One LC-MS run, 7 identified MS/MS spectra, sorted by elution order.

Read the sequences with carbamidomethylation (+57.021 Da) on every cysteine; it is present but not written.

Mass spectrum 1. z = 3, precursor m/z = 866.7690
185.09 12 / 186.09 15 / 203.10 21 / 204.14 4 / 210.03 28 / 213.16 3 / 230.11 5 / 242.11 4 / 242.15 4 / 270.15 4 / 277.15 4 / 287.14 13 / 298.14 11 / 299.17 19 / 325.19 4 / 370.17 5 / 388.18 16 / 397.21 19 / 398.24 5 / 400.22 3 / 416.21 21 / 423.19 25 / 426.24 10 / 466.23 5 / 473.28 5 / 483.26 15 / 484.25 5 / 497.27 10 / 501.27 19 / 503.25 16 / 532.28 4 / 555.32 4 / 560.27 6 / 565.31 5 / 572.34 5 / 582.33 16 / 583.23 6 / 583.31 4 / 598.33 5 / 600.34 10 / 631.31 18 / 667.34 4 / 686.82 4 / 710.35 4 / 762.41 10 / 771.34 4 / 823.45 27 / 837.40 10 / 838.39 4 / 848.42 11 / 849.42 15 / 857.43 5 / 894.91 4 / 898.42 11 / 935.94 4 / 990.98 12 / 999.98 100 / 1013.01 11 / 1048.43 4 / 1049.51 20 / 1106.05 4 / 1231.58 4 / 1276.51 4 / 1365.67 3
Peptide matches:
* TTGQLVPLDTGGNLHSHVHMSPDGK: 0.90
Peak annotations:
| m/z | ion |
|---|---|
| 999.98 | y19(2+) |
| 203.10 | b2 |
| 416.21 | y4 |
| 1049.51 | y20(2+) |
| 299.17 | int. GQL |
| 501.27 | b5 |
| 388.18 | b4 |
| 503.25 | y5 |
| 582.33 | b6-H2O |
| 483.26 | b5-H2O |
| 186.09 | int. GQ |
| 287.14 | int. TGQ |
| 990.98 | y19-H2O(2+) |
| 185.09 | b2-H2O |
| 600.34 | b6 |
| 837.40 | y16(2+) |
| 473.28 | a5 |
| 572.34 | a6 |
| 398.24 | int. GQLV |
| 370.17 | b4-H2O |
| 1231.58 | y11 |
| 1106.05 | y21(2+) |
| 583.31 | b6-NH3 |
| 242.11 | b3-H2O |
| 242.15 | int. QL |
| 894.91 | y17(2+) |
| 771.34 | y7 |
| 204.14 | y2 |
| 213.16 | int. LV |
| 400.22 | int. TGQL |

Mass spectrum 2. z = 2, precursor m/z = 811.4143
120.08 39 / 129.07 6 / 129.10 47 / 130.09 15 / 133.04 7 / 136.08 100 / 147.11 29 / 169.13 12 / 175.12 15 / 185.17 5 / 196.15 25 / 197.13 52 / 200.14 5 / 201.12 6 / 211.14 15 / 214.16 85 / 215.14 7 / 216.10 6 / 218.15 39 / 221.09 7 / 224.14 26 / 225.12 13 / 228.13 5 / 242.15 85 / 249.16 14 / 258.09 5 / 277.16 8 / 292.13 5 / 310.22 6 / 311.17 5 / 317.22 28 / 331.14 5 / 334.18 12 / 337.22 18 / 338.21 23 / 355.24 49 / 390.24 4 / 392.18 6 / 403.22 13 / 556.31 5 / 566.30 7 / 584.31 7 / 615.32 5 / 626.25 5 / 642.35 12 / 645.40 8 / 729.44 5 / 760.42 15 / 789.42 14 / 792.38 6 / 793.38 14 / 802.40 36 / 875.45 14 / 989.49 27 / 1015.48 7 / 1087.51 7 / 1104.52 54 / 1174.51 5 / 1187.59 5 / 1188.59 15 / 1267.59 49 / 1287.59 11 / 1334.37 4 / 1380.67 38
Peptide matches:
* QLLYDNDDTNIVAK: 0.99
Peak annotations:
| m/z | ion |
|---|---|
| 136.08 | immonium Y |
| 214.16 | a2 |
| 242.15 | b2 |
| 1104.52 | y10 |
| 355.24 | b3 |
| 1267.59 | y11 |
| 129.10 | y1-H2O |
| 218.15 | y2 |
| 1380.67 | y12 |
| 802.40 | precursor-H2O(2+) |
| 147.11 | y1 |
| 317.22 | y3 |
| 989.49 | y9 |
| 224.14 | b2-H2O |
| 338.21 | b3-NH3 |
| 337.22 | b3-H2O |
| 130.09 | y1-NH3 |
| 760.42 | y7 |
| 249.16 | int. LY-CO |
| 875.45 | y8 |
| 225.12 | b2-NH3 |
| 1287.59 | b11-H2O |
| 277.16 | int. LY |
| 645.40 | y6 |
| 216.10 | int. TN |
| 201.12 | y2-NH3 |
| 392.18 | int. LYD |
| 200.14 | y2-H2O |
| 228.13 | int. NI |
| 615.32 | b5-H2O |
| 1174.51 | b10-H2O |
| 390.24 | int. LLY |

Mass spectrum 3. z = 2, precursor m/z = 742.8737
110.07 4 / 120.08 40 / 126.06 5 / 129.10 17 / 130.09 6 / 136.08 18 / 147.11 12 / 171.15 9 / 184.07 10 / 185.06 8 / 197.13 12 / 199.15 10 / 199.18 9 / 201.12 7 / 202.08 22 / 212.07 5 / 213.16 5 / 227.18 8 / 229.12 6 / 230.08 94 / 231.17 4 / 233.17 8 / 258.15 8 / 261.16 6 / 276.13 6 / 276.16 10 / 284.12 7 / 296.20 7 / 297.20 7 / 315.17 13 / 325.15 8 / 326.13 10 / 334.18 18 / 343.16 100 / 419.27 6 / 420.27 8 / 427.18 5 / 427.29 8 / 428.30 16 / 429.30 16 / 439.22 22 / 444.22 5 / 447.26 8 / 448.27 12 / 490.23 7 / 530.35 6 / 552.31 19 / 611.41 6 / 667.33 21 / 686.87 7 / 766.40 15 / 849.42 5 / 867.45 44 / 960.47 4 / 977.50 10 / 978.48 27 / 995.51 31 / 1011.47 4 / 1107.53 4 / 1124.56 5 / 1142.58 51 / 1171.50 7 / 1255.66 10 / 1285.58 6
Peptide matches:
* NDLFQTVDLYEK: 0.99
Peak annotations:
| m/z | ion |
|---|---|
| 343.16 | b3 |
| 230.08 | b2 |
| 1142.58 | y9 |
| 867.45 | y7 |
| 120.08 | immonium F |
| 995.51 | y8 |
| 978.48 | y8-NH3 |
| 439.22 | y3 |
| 202.08 | a2 |
| 667.33 | y5 |
| 552.31 | y4 |
| 136.08 | immonium Y |
| 129.10 | y1-H2O |
| 766.40 | y6 |
| 315.17 | a3 |
| 147.11 | y1 |
| 1255.66 | y10 |
| 276.16 | y2 |
| 977.50 | y8-H2O |
| 326.13 | b3-NH3 |
| 325.15 | b3-H2O |
| 233.17 | int. LF-CO |
| 258.15 | y2-H2O |
| 490.23 | b4 |
| 201.12 | int. TV |
| 229.12 | int. DL |
| 130.09 | y1-NH3 |
| 261.16 | int. LF |
| 212.07 | b2-H2O |
| 1124.56 | y9-H2O |

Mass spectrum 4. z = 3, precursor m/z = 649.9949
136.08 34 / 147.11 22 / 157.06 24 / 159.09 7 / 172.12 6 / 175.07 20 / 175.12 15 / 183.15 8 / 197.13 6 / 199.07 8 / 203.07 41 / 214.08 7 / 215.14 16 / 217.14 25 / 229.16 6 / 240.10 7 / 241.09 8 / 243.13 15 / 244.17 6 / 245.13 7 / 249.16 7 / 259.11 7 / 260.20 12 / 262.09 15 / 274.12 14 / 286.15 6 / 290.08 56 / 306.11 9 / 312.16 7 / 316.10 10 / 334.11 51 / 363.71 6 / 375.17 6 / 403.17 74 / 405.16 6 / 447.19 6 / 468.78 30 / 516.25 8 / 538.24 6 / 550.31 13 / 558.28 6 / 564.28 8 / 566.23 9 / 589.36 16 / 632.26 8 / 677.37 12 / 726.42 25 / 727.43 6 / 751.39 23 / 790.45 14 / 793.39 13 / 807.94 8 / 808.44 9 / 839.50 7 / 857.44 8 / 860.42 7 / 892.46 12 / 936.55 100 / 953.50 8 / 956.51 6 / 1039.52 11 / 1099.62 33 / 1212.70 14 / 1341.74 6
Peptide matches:
* SDMLCELYPIHSEILK: 0.99
Peak annotations:
| m/z | ion |
|---|---|
| 936.55 | y8 |
| 403.17 | int. LCE |
| 290.08 | int. CE |
| 334.11 | b3 |
| 203.07 | b2 |
| 136.08 | immonium Y |
| 1099.62 | y9 |
| 468.78 | y8(2+) |
| 726.42 | y6 |
| 217.14 | int. ML-CO |
| 751.39 | y12(2+) |
| 147.11 | y1 |
| 175.07 | a2 |
| 215.14 | int. EL-CO |
| 589.36 | y5 |
| 262.09 | int. CE-CO |
| 243.13 | int. EL |
| 274.12 | int. LC |
| 1212.70 | y10 |
| 550.31 | y9(2+) |
| 260.20 | y2 |
| 677.37 | int. PIHSEI |
| 316.10 | b3-H2O |
| 566.23 | int. CELY |
| 808.44 | y13(2+) iso1 |
| 306.11 | a3 |
| 807.94 | y13(2+) |
| 516.25 | int. LCEL |
| 564.28 | int. PIHSE |
| 245.13 | int. ML |
| 839.50 | y7 |
| 363.71 | y6(2+) |
| 1341.74 | y11 |
| 405.16 | int. MLC |

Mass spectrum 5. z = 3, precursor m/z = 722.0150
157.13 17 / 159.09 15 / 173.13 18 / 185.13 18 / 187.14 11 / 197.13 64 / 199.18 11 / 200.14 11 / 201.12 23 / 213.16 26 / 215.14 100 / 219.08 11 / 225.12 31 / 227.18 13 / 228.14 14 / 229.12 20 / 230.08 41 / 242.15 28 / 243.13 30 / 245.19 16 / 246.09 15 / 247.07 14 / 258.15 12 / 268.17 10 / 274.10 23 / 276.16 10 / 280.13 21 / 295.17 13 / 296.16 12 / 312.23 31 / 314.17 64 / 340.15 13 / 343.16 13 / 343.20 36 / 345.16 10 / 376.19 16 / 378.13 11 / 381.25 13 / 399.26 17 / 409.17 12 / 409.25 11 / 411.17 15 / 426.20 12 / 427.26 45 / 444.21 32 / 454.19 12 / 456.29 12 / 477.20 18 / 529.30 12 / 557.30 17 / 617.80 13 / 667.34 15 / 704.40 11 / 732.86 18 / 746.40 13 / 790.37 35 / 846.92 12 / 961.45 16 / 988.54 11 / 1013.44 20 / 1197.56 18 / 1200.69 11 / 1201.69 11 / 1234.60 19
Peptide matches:
* EIDNLDMVDMNKLDELEK: 0.99
Peak annotations:
| m/z | ion |
|---|---|
| 215.14 | a2 |
| 790.37 | y13(2+) |
| 225.12 | b2-H2O |
| 243.13 | b2 |
| 1234.60 | y10 |
| 732.86 | y12(2+) |
| 961.45 | y16(2+) |
| 667.34 | y11(2+) |
| 343.16 | int. IDN |
| 617.80 | y10(2+) |
| 746.40 | y6 |
| 340.15 | b3-H2O |
| 846.92 | y14(2+) |
| 454.19 | b4-H2O |
| 258.15 | y2-H2O |
| 988.54 | y8 |
| 276.16 | y2 |

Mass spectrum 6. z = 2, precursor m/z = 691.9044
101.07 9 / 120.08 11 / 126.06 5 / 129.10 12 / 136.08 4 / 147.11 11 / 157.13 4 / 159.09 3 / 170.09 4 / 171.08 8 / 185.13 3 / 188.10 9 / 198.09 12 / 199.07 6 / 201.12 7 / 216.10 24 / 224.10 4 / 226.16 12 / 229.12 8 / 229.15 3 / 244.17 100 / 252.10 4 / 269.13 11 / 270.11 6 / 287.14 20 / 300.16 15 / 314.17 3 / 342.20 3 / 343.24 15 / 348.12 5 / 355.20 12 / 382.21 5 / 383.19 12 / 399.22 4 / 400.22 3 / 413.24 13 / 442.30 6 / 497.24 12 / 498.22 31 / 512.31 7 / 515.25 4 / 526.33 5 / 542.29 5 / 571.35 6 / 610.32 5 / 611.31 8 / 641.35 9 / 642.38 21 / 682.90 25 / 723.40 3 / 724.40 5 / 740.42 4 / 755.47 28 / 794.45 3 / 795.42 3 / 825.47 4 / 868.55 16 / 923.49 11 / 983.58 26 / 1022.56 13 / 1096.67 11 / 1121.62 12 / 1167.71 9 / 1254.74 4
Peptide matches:
* QSALDILAEVVPK: 0.99
Peak annotations:
| m/z | ion |
|---|---|
| 244.17 | y2 |
| 498.22 | b5-NH3 |
| 755.47 | y7 |
| 983.58 | y9 |
| 682.90 | precursor-H2O(2+) |
| 216.10 | b2 |
| 642.38 | y6 |
| 287.14 | b3 |
| 868.55 | y8 |
| 343.24 | y3 |
| 300.16 | int. ALD |
| 413.24 | int. ALDI |
| 1022.56 | b10-H2O |
| 226.16 | y2-H2O |
| 383.19 | b4-NH3 |
| 129.10 | y1-H2O |
| 497.24 | b5-H2O |
| 198.09 | b2-H2O |
| 1121.62 | b11-H2O |
| 147.11 | y1 |
| 269.13 | b3-H2O |
| 1096.67 | y10 |
| 923.49 | b9-H2O |
| 101.07 | a1 |
| 1167.71 | y11 |
| 188.10 | a2 |
| 229.12 | int. LD |
| 611.31 | b6-NH3 |
| 201.12 | int. LD-CO |
| 571.35 | y5 |
| 442.30 | y4 |
| 199.07 | b2-NH3 |
| 270.11 | b3-NH3 |
| 610.32 | b6-H2O |
| 382.21 | b4-H2O |
| 724.40 | b7-NH3 |
| 515.25 | b5 |
| 399.22 | int. AEVV |
| 157.13 | int. AL-CO |
| 1254.74 | y12 |
| 795.42 | b8-NH3 |
| 314.17 | int. LAE |
| 342.20 | int. LDI |
| 794.45 | b8-H2O |
| 400.22 | b4 |
| 185.13 | int. AL |
| 723.40 | b7-H2O |

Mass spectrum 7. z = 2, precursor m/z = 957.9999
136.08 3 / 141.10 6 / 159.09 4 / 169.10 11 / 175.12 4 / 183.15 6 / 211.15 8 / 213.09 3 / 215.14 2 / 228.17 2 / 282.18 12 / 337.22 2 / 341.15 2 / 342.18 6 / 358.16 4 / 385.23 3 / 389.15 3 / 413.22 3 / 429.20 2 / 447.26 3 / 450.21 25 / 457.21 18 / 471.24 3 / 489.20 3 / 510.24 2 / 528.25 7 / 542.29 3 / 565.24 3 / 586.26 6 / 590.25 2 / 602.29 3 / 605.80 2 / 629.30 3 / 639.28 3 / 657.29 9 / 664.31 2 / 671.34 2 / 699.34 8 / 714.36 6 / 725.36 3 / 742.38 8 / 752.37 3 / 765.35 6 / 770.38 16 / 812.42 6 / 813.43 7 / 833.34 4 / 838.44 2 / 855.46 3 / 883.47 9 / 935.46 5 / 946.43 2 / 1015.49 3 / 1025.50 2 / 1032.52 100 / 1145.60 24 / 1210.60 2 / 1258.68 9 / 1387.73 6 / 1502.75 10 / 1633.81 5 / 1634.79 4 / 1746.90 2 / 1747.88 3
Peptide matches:
* APLMDELLPGLTVDGMSR: 0.90
Peak annotations:
| m/z | ion |
|---|---|
| 1032.52 | y10 |
| 450.21 | y4 |
| 1145.60 | y11 |
| 457.21 | int. PLMD |
| 770.38 | b7 |
| 282.18 | b3 |
| 169.10 | b2 |
| 1502.75 | y14 |
| 1258.68 | y12 |
| 657.29 | b6 |
| 883.47 | b8 |
| 211.15 | int. PL |
| 699.34 | int. PLMDEL |
| 742.38 | a7 |
| 528.25 | b5 |
| 342.18 | int. PLM |
| 183.15 | int. PL-CO |
| 586.26 | int. PLMDE |
| 141.10 | a2 |
| 1387.73 | y13 |
| 765.35 | y7 |
| 935.46 | y9 |
| 1633.81 | y15 |
| 175.12 | y1 |
| 358.16 | int. DEL |
| 413.22 | b4 |
| 855.46 | a8 |
| 639.28 | b6-H2O |
| 1015.49 | y10-NH3 |
| 629.30 | a6 |
| 385.23 | a4 |
| 565.24 | y5 |
| 752.37 | b7-H2O |
| 471.24 | int. DELL |
| 489.20 | int. LMDE |
| 215.14 | int. LT |
| 1746.90 | y16 |
| 510.24 | b5-H2O |
| 664.31 | y6 |

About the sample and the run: This sample is of Nematostella vectensis origin. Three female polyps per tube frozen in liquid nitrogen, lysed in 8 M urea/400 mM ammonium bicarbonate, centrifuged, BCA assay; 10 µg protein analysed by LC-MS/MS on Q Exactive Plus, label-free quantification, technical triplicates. Sample details: material: whole polyps (3 females pooled); strain: North Carolina population; treatment: control (20 °C, normal conditions). The enzyme used for digestion was trypsin. The spectra were recorded with HCD fragmentation.